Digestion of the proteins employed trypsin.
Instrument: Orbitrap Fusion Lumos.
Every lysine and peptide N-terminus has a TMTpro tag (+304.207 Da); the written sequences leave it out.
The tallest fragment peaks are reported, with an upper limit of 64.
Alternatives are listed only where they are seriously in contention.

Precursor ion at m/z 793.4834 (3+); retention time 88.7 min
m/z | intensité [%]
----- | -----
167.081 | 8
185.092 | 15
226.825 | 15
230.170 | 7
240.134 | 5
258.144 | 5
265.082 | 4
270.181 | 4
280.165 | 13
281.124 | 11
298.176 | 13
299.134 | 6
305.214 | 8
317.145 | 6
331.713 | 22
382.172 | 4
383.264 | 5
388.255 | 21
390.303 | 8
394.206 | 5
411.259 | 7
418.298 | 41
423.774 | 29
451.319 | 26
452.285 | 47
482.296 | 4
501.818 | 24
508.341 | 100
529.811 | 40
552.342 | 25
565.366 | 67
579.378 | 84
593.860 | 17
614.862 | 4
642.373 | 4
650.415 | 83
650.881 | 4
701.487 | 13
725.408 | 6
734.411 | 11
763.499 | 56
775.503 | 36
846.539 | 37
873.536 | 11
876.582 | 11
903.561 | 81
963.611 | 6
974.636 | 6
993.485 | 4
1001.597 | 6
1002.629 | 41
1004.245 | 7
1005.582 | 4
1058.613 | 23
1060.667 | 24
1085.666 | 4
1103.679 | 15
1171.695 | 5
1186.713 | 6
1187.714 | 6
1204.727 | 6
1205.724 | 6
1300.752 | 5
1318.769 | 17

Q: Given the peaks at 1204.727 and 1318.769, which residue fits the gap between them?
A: That is a gap of 114.042, so it matches asparagine (N) (residue mass 114.043).

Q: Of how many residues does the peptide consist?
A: It contains 18 residues.

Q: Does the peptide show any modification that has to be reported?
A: None to report.

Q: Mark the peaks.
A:
| m/z | ion |
|---|---|
| 451.319 | y1 +K |
| 508.341 | y2 +G |
| 579.378 | y3 +A |
| 650.415 | y4 +A |
| 763.499 | y5 +I |
| 876.582 | y6 +I |
| 963.611 | y7 +S |
| 1060.667 | y8 +P |
| 418.298 | b1 +I |
| 565.366 | b2 +F |
| 775.503 | b4 +PL |
| 846.539 | b5 +A |
| 903.561 | b6 +G |
| 1002.629 | b7 +V |
| 1103.679 | b8 +T |
| 1204.727 | b9 +T |
| 1318.769 | b10 +N |
| 1085.666 | b8-H2O |
| 1186.713 | b9-H2O |
| 1300.752 | b10-H2O |
| 390.303 | a1 |
| 974.636 | a7 |
| 167.081 | PS-H2O internal |
| 185.092 | PS internal |
| 240.134 | GVT-H2O internal |
| 258.144 | GVT internal |
| 280.165 | PSI-H2O internal |
| 281.124 | NPS-H2O internal |
| 298.176 | PSI internal |
| 299.134 | NPS internal |
| 317.145 | TTN internal |
| 411.259 | PSII internal |
| 482.296 | PSIIA internal |
| 305.214 | tag ion |
| 1187.714 | b9-H2O 13C |
| 1205.724 | b9 13C |

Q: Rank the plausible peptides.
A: IFPLAGVTTNPSIIAAGK [99%]

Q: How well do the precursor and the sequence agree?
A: Against the calculated m/z of 793.4816, the error is +2.3 ppm.